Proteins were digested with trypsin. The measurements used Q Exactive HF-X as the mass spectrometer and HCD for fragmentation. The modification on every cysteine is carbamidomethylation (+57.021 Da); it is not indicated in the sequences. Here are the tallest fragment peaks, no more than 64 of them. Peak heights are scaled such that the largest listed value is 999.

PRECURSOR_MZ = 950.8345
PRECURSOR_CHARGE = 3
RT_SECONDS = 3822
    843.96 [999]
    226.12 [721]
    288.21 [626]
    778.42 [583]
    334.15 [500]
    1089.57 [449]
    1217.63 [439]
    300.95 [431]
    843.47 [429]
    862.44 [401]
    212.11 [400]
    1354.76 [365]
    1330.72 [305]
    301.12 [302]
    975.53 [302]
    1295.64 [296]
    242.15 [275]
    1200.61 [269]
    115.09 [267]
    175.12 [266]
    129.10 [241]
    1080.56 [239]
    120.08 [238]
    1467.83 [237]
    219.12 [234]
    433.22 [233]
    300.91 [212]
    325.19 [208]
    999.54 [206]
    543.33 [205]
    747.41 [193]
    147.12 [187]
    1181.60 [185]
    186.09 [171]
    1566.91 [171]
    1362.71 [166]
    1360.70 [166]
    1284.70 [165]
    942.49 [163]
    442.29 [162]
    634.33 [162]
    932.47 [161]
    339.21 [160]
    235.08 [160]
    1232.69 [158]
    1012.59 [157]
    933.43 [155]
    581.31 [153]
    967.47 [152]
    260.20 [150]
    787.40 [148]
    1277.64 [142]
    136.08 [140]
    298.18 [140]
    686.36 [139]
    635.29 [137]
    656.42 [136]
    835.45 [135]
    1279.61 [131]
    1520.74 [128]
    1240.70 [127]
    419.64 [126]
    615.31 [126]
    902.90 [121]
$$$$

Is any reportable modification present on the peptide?
No, none.

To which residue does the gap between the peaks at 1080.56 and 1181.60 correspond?
The residue matching the gap of 101.04 is threonine (T), residue mass 101.05.

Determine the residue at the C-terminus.
Lysine (K)

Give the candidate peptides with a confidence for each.
#1 ANDYFDKLLTNPQIQNLDIENMLK - confident

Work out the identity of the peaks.
120.08 immonium F | 129.10 y(1)-H2O | 136.08 immonium Y | 147.12 y(1) | 186.09 b(2) | 260.20 y(2) | 301.12 b(3) | 339.21 PQI internal | 581.31 PQIQN internal | 634.33 y(5) | 747.41 y(6) | 778.42 y(13)++ | 835.45 y(14)++ | 862.44 y(7) | 967.47 b(8) | 975.53 y(8) | 1080.56 b(9) | 1089.57 y(9) | 1181.60 b(10) | 1200.61 y(10)-NH3 | 1217.63 y(10) | 1277.64 b(11)-H2O | 1295.64 b(11) | 1330.72 y(11) | 1520.74 b(13)

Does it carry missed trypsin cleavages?
Cleavage did not occur after K7; the total is 1.

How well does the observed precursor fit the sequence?
Error +19.2 ppm vs. calculated m/z 950.8163.

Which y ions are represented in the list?
y1, y2, y5, y6, y7, y8, y9, y10, y11, y13 and y14.

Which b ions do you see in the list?
b2, b3, b8, b9, b10, b11 and b13.